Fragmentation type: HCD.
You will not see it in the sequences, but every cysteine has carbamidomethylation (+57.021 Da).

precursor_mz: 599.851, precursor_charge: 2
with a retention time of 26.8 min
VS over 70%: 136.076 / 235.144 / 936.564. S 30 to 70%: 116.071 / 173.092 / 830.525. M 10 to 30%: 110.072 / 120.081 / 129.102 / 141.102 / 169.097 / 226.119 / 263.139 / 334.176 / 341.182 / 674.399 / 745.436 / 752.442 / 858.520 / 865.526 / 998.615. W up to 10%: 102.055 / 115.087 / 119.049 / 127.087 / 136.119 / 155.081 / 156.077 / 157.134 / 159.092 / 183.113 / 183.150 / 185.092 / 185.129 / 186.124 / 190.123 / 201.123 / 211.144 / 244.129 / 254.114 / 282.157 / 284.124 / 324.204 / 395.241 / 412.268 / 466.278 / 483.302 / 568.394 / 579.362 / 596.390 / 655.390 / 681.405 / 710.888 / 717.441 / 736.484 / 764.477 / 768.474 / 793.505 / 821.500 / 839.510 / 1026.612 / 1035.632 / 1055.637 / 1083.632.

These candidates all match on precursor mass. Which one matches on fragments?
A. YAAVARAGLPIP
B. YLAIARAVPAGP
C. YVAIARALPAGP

Result: C, YVAIARALPAGP.

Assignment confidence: 0.99
Annotated peaks:
y1 116.071
immonium Y 136.076
int. PA-CO 141.102
y2-H2O 155.081
int. AI-CO 157.134
int. PA 169.097
y2 173.092
int. LP-CO 183.150
int. AI 185.129
int. LP 211.144
y3-H2O 226.119
a2 235.144
y3 244.129
b2 263.139
b3 334.176
y4 341.182
int. AIAR 412.268
b6 674.399
y7 681.405
a7 717.441
b7 745.436
y8 752.442
a8 830.525
b8 858.520
y9 865.526
y10 936.564
a10 998.615
b10 1026.612
y11 1035.632
a11 1055.637
b11 1083.632